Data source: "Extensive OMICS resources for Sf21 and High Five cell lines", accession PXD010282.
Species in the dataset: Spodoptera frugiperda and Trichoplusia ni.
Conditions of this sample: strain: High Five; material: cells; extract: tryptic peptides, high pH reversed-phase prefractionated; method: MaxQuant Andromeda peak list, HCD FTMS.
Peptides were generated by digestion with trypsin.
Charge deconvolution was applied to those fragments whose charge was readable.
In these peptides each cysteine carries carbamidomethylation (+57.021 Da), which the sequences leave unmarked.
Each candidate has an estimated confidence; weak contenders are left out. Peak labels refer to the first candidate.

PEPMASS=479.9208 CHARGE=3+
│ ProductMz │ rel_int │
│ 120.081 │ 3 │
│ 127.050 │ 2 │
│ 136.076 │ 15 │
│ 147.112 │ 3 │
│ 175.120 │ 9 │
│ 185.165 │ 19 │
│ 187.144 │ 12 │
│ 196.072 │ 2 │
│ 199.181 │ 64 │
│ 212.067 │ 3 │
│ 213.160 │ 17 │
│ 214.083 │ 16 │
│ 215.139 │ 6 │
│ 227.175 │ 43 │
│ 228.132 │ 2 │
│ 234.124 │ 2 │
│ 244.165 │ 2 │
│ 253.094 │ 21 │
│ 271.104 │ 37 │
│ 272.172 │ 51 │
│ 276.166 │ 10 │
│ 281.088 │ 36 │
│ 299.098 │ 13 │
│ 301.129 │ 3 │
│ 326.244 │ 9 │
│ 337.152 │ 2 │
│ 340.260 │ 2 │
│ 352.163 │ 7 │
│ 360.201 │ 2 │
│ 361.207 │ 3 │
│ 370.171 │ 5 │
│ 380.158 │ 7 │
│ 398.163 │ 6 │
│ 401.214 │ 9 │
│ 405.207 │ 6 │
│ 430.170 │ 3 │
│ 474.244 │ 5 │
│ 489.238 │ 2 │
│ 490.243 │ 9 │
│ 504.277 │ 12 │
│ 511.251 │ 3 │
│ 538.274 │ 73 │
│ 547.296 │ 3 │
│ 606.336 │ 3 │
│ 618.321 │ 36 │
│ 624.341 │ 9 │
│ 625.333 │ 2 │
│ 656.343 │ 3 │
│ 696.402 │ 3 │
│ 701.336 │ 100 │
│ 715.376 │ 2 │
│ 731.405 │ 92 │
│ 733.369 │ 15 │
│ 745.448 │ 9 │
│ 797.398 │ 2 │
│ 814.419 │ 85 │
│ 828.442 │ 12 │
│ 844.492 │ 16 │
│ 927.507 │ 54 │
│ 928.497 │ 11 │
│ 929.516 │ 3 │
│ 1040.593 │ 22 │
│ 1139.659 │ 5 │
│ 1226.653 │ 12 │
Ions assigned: [(175.120, "y1"), (272.172, "y2"), (401.214, "y3"), (538.274, "y4"), (701.336, "y5"), (814.419, "y6"), (927.507, "y7"), (1040.593, "y8"), (1139.659, "y9"), (212.067, "b3"), (299.098, "b4"), (398.163, "b5"), (511.251, "b6"), (624.341, "b7"), (797.398, "y6-NH3"), (281.088, "b4-H2O"), (380.158, "b5-H2O"), (127.050, "a2"), (271.104, "a4"), (370.171, "a5"), (474.244, "precursor-NH3+++"), (185.165, "internal VI-CO"), (199.181, "internal IL-CO"), (213.160, "internal VI"), (227.175, "internal IL"), (301.129, "internal YH"), (326.244, "internal VIL"), (340.260, "internal ILI"), (430.170, "internal YHE"), (136.076, "imm. Y")]
Proposed peptide: GD[-18.0106]GSVILIYHEPR
Confidence: 0.70
Lower-ranked matches: GDGS[-18.0106]VILIYHEPR [0.20]; anything else [0.10]
Measured neutral mass: 1436.741 Da